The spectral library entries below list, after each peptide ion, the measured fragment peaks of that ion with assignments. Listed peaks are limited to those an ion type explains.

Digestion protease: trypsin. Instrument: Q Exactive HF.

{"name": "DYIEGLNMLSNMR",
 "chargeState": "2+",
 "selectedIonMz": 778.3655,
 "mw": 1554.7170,
 "ions": {"136.0755": [100, "Imm-Y"], "251.1022": [61, "a2+"], "279.0978": [37, "b2+"], "175.1186": [34, "y1+"], "1035.5032": [29, "y9+"], "1164.5514": [26, "y10+"], "865.3979": [25, "y7+"], "507.2351": [14, "y4+"], "620.3141": [12, "y5+"], "300.1556": [12, "internal IEG"]}}
How sure: confident, 99%

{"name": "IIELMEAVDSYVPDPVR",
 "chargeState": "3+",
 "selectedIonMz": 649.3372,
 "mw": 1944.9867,
 "ions": {"371.2393": [100, "y3+"], "136.0755": [67, "Imm-Y"], "583.3190": [61, "y5+"], "199.1803": [23, "a2+"], "175.1188": [21, "y1+"], "227.1756": [15, "b2+"], "292.1618": [14, "y5++"], "682.3897": [14, "y6+"], "243.1335": [12, "internal IE"], "356.2165": [12, "b3+"], "800.4182": [10, "b7+"], "1047.5183": [9, "y9+"], "197.1278": [8, "internal VP"], "215.1382": [8, "internal IE-CO"], "729.3838": [4, "b6+"], "486.2673": [4, "y4+"], "354.2142": [4, "y3-NH3+"], "169.1332": [4, "internal VP-CO"], "374.1722": [4, "internal ELM"], "185.0909": [4, "internal PD-CO"], "932.4731": [4, "y8+"], "487.2611": [4, "internal IELM"], "213.0869": [4, "internal PD"], "566.2896": [3, "y5-NH3+"]}}
How sure: confident, 99%